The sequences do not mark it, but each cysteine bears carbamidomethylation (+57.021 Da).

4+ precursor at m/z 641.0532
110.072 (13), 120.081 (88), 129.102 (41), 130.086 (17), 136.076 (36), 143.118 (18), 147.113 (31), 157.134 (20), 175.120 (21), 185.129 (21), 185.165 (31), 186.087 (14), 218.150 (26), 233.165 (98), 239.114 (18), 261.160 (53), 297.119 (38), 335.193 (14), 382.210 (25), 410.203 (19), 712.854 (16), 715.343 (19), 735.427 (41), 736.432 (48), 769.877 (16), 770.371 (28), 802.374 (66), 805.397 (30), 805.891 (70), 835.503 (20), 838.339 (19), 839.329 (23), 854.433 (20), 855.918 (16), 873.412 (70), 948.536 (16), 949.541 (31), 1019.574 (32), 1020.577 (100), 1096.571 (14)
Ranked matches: {"THQGENN(deam)GLANSIRDSLNEYEAK": "tentative", "THQGEN(deam)NGLANSIRDSLNEYEAK": "speculative", "THQGENNGLAN(deam)SIRDSLNEYEAK": "speculative", "THQ(deam)GENNGLANSIRDSLNEYEAK": "speculative"}
These differ only in where the modification sits.
Protein's organism: Homo sapiens; Measured neutral mass: 2560.184 Da
Assigned peaks, assuming the first:
- 129.102: y1-H2O
- 136.076: imm(Y)
- 147.113: y1
- 805.397: y14 2+
- 218.150: y2
- 839.329: b8
- 239.114: b2
- 130.086: y1-NH3
- 769.877: y13 2+
- 712.854: y12 2+
- 110.072: imm(H)

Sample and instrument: Organism(s): Homo sapiens. Sample details: material: integrin adhesion complexes from keratinocytes; time: 72 h culture; extract: DTBP-crosslinked integrin adhesion complex isolation, in-gel trypsin digestion. For digestion, trypsin was used. Analysis was carried out on Q Exactive HF.